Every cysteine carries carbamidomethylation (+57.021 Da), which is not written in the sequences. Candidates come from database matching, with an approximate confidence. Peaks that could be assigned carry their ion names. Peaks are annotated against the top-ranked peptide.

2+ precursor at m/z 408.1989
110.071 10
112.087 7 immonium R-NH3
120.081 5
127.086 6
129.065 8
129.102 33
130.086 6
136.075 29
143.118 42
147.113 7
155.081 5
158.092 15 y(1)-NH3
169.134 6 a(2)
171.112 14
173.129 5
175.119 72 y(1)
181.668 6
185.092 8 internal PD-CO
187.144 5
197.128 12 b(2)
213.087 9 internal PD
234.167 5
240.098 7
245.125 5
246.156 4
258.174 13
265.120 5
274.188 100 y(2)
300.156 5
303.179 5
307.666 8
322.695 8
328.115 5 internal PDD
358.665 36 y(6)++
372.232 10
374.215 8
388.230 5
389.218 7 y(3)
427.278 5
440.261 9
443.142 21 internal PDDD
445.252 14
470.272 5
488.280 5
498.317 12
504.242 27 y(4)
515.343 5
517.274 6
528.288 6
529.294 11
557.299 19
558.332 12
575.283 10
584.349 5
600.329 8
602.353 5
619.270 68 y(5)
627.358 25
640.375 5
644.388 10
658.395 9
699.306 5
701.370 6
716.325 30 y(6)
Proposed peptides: {"VPDDDVR": "high"}
Formula: C33H54N10O14
Mass error: +1.4 ppm
Explained intensity: 48%
Bond coverage: 6 of 6
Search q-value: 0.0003
Protein: Possible epoxide hydrolase EphF (Epoxide hydratase) (Arene-oxide hydratase) (ephF, P96811)
Position in protein: 188-194

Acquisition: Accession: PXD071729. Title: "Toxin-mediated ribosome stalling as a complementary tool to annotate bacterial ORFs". Species: Mycobacterium tuberculosis H37Rv. The study uses induction of the ribosome-stalling toxin VapC4 in Mycobacterium tuberculosis to find newly synthesized proteins and help annotate open reading frames. A vapC4 expression plasmid was induced (or not) with anhydrotetracycline in a parental strain and a vapBC4 deletion strain, and nascent proteins were labelled and enriched. Proteolysis was carried out with trypsin. Instrument: Orbitrap Eclipse.